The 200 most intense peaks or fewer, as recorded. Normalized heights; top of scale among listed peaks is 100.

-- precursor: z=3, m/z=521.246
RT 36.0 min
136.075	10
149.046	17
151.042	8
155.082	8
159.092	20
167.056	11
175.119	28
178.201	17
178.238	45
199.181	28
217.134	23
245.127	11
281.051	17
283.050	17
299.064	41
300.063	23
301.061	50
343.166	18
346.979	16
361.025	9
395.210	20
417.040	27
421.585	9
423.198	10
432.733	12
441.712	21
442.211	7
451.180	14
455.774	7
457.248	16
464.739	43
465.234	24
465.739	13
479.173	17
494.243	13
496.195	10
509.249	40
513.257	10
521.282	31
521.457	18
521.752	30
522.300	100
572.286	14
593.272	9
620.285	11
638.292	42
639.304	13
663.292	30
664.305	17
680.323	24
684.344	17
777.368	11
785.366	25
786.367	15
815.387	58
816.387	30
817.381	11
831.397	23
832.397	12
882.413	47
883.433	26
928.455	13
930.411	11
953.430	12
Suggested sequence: WDGHLAPFENGYR (0.99)
Chemical formula: C72H96N20O20
Calculated mass: 1560.7110 Da
Explained intensity: 25%
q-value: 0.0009
Source protein: Uncharacterized protein (I4F81_004904, A0ACC3BWR3)
Location: 480-492
Neutral mass: 1560.716 Da
Matched peaks:
y1: 175.119
y3: 395.210
y4: 509.249
y5: 638.292
y6: 785.366
y7: 882.413
y7²⁺: 441.712
b4: 496.195
b6: 680.323
b7: 777.368
y5-H2O: 620.285
int. DGHL: 423.198
Imm-Y: 136.075
Imm-W: 159.092
y7²⁺+i: 442.211
y6+i: 786.367

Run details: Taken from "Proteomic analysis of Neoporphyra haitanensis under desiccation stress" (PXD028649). Sampled organism(s): Pyropia haitanensis. The study asks how the intertidal red alga Neoporphyra haitanensis responds at the protein level to desiccation and rehydration cycling. Thalli were air-dried to set relative water contents and then rehydrated. These runs compare fully hydrated thalli with thalli dried to 5% relative water content, using label-free proteomics. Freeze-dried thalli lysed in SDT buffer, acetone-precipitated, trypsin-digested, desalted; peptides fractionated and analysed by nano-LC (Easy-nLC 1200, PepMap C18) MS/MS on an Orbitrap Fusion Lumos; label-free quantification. The protein sample was treated with trypsin for digestion. Fragment spectra were generated by HCD and measured on Orbitrap Fusion Lumos.